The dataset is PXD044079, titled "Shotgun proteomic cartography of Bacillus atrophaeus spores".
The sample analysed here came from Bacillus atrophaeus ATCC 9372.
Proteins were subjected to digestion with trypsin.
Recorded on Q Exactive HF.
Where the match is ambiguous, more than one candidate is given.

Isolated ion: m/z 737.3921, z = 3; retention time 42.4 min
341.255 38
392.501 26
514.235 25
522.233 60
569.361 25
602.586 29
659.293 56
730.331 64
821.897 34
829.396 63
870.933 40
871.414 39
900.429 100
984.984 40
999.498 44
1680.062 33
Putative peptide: KLVEVAEKENAVAVAHGC(cam)TGK
Conf.: 0.99
Modifications: carbamidomethylation on C18
Molecular formula: C94H160N28O31S
Protein: Argininosuccinate synthase (argG, A0ABM5LZZ9)
Residues: 101-121
Species: Bacillus atrophaeus
Measured neutral mass: 2209.154 Da
What each peak is: y9+ at 900.429 | y7+ at 730.331 | y8+ at 829.396 | y5+ at 522.233 | y6+ at 659.293 | y10+ at 999.498 | y19++ at 984.984 | y17++ at 870.933 | b3+ at 341.255 | b5+ at 569.361